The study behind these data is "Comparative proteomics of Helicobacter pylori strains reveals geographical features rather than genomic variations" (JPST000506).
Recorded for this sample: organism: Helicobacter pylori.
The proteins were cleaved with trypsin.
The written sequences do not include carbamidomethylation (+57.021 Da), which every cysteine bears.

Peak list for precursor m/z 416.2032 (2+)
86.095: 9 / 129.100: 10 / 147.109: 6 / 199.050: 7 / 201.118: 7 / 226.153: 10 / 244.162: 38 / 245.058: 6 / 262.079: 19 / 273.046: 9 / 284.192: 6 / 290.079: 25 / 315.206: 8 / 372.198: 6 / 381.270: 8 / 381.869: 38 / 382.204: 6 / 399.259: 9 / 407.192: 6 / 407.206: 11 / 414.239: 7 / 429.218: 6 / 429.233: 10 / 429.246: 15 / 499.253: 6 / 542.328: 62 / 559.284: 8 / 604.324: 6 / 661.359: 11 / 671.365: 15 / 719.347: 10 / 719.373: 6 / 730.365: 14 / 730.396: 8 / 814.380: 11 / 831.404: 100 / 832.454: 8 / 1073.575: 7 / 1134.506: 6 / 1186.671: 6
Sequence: CEINAPK
P(correct): 99%
Modified residues: only the fixed ones | Molecular formula: C34H58N10O12S | Monoisotopic mass: 830.3956 Da | Matched intensity: 54% | Bonds covered: 5 of 6 | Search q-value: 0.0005 | Protein: Glucokinase (glk, O25731) | Protein's organism: Helicobacter pylori | Residues whose order the peaks leave open: P6-K7
Fragment annotation:
86.095: 9 imm L/I / 129.100: 10 y1-H2O / 147.109: 6 ? / 199.050: 7 ? / 201.118: 7 ? / 226.153: 10 y2-H2O / 244.162: 38 y2 / 245.058: 6 ? / 262.079: 19 ? / 273.046: 9 ? / 284.192: 6 ? / 290.079: 25 b2 / 315.206: 8 y3 / 372.198: 6 ? / 381.270: 8 ? / 381.869: 38 ? / 382.204: 6 ? / 399.259: 9 ? / 407.192: 6 ? / 407.206: 11 prec-H2O++ / 414.239: 7 ? / 429.218: 6 ? / 429.233: 10 ? / 429.246: 15 y4 / 499.253: 6 ? / 542.328: 62 y5 / 559.284: 8 ? / 604.324: 6 ? / 661.359: 11 ? / 671.365: 15 y6 / 719.347: 10 ? / 719.373: 6 ? / 730.365: 14 ? / 730.396: 8 ? / 814.380: 11 ? / 831.404: 100 prec / 832.454: 8 ? / 1073.575: 7 ? / 1134.506: 6 ? / 1186.671: 6 ?